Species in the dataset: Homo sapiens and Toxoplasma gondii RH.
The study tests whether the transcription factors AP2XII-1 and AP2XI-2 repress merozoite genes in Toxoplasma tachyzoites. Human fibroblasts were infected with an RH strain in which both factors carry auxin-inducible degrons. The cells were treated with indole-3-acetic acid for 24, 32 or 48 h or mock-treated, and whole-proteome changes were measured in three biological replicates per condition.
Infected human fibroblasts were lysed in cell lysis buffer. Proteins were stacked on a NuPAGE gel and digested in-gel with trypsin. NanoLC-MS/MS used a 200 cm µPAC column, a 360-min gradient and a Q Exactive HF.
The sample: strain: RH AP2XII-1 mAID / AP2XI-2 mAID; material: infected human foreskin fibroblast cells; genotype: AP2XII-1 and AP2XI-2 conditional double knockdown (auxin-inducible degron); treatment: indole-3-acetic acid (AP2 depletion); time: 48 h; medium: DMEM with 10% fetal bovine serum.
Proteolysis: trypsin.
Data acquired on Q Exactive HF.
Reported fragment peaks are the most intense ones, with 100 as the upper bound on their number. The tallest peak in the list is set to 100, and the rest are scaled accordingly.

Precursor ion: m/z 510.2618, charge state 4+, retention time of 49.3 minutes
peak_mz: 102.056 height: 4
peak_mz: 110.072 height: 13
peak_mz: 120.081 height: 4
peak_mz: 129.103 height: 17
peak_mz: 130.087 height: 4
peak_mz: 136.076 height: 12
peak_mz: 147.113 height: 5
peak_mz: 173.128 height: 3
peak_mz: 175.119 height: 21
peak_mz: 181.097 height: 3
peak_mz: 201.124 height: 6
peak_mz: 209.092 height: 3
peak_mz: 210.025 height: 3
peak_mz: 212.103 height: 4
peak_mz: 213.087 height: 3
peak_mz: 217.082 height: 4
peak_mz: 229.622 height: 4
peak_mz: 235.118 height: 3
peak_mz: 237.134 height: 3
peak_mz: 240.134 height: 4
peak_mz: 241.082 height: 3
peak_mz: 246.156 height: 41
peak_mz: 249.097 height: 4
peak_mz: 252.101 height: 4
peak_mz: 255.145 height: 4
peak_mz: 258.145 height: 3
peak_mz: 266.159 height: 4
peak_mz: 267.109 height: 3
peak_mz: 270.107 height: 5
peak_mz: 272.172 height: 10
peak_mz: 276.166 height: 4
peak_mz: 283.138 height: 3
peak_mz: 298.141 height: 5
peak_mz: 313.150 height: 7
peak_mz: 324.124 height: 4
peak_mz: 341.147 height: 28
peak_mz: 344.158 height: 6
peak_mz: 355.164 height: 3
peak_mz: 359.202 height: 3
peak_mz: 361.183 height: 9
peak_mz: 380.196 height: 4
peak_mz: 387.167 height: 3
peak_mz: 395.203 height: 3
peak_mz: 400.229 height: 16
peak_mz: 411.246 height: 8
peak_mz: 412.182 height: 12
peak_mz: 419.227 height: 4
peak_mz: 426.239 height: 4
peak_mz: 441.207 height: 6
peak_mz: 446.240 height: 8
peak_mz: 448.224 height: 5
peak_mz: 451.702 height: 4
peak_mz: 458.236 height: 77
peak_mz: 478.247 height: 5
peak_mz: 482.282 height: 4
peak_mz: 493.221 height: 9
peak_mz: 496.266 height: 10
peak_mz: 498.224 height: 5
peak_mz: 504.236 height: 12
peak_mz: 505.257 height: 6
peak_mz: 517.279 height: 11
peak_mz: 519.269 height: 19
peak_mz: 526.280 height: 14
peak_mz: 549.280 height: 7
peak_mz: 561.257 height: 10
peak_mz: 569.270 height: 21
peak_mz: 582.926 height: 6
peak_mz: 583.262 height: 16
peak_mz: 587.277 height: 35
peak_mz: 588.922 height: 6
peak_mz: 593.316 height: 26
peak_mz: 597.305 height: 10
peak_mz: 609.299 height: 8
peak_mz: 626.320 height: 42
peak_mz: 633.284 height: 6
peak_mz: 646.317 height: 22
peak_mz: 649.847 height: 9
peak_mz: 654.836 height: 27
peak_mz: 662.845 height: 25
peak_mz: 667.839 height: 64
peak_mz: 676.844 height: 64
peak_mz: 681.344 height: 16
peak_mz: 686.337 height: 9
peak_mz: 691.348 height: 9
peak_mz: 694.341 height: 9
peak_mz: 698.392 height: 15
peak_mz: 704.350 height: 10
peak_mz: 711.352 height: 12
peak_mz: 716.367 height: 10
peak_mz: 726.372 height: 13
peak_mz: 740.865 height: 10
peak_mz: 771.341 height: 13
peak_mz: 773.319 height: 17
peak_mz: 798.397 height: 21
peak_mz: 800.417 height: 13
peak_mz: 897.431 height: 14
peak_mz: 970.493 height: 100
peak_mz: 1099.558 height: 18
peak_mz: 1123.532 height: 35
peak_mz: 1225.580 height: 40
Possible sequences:
1) KPEASLGRPEGETVEPDAR, fairly confident
Modifications: none; Intensity explained: 34%; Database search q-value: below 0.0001; Observed mass: 2037.018 Da
Peaks accounted for:
y1 175.119
y2 246.156
y3 361.183
y3(2+) 181.097
y4 458.236
y4(2+) 229.622
y5 587.277
b4 426.239
b12(2+) 626.320
b13(2+) 676.844
b14(2+) 726.372
y3-17 344.158
y4-17 441.207
y5-18 569.270
y15-17(2+) 798.397
b13-18(2+) 667.839
internal-SLG-18 240.134
internal-SLG 258.145
internal-PEA 298.141
imm E 102.056